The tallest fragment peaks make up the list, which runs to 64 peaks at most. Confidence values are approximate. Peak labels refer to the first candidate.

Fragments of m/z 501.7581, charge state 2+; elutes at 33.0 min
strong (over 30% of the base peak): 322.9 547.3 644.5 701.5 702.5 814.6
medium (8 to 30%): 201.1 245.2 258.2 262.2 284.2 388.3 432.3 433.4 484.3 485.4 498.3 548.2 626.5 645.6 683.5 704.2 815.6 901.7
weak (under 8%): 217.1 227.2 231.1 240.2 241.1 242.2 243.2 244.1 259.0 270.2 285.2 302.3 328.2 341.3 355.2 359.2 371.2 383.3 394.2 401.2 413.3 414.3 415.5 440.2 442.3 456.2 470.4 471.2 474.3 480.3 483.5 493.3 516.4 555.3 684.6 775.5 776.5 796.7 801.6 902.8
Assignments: 231.1 y2 +DP; 359.2 y4 +GA; 701.5 y7 +ITQ; 901.7 y9 +TV; 415.5 b4; 516.4 b5 +T; 644.5 b6 +Q; 341.3 y4-H2O; 498.3 b5-H2O; 626.5 b6-H2O; 284.2 b3-H2O or y3-H2O; 683.5 b7-H2O or y7-H2O; 645.6 b6 13C; 702.5 y7 13C; 902.8 y9 13C
Top hit: TTVITQGADP
Match confidence: fair
Could also be: none
Neutral mass: 1001.502 Da

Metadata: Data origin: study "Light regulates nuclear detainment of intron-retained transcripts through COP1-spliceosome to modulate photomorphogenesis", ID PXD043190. Organism(s): Arabidopsis thaliana. Sample details: genotype: DCS4 overexpression (Flag tag); treatment: immunoprecipitation bait DCS4 (Flag tag). The protein sample was treated with trypsin for digestion. Acquired on Orbitrap Fusion with HCD. Fragment masses are of low resolution, good to about 0.5 m/z.